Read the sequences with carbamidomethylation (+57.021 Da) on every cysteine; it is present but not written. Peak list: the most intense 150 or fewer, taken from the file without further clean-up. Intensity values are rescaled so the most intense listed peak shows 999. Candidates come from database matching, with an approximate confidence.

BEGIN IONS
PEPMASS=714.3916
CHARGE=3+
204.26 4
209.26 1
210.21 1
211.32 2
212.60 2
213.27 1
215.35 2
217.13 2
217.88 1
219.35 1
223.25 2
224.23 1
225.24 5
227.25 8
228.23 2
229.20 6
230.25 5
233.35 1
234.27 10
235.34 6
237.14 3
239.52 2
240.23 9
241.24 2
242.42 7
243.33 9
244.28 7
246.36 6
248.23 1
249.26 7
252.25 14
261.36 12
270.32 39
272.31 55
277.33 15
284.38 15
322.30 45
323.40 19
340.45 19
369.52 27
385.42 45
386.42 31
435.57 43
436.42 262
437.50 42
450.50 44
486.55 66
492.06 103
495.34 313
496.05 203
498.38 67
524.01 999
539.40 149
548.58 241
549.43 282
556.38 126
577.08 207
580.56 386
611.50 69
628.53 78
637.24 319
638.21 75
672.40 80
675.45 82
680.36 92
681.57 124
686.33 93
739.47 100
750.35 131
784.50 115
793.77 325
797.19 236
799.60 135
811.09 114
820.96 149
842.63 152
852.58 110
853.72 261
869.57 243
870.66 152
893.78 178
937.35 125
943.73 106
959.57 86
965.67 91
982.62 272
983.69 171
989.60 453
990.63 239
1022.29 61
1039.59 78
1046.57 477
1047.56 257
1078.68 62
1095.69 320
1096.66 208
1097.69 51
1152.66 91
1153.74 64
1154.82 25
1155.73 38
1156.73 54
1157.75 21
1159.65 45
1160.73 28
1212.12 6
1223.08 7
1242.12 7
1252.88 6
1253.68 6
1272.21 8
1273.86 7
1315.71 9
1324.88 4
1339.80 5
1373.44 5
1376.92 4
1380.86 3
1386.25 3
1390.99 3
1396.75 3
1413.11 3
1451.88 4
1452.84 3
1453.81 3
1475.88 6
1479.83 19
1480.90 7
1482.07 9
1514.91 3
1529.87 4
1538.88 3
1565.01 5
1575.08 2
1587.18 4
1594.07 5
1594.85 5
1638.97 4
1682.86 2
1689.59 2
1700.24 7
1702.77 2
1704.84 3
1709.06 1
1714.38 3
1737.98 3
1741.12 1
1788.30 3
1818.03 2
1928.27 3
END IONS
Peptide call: AANEGLSLLLIGPDDLINFR (near certain)
Modified residues: none
Molecular formula: C96H157N25O30
Intensity explained: 71%
Backbone bonds with an ion: 9 of 19
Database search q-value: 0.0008
Residues whose order the peaks leave open: A1-L6, P13-L16, F19-R20
Assignments: 322.30 y_2 | 436.42 y_3 | 437.50 y_3 isotope | 492.06 b_10(2+) | 495.34 y_8(2+) | 524.01 y_9(2+) | 539.40 b_11-H2O(2+) or b_6-NH3 | 548.58 b_11(2+) | 549.43 y_4 | 556.38 b_6 | 577.08 b_12(2+) | 580.56 y_10(2+) | 637.24 y_11(2+) | 739.47 b_8-NH3 | 750.35 y_13(2+) | 784.50 y_14-H2O(2+) | 793.77 y_14(2+) | 797.19 b_16(2+) | 852.58 b_9-NH3 | 853.72 b_17(2+) | 869.57 b_9 | 870.66 b_9 isotope | 982.62 b_10 | 983.69 b_10 isotope | 989.60 y_8 | 990.63 y_8 isotope | 1046.57 y_9 | 1047.56 y_9 isotope | 1078.68 b_11-NH3 | 1095.69 b_11 | 1096.66 b_11 isotope | 1152.66 b_12 | 1153.74 b_12 isotope | 1159.65 y_10 | 1160.73 y_10 isotope

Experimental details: The sample material stems from Gallus gallus. Proteolysis was carried out with trypsin. Analysis was carried out on LTQ Orbitrap Velos. Fragment m/z values are accurate only to about 0.5.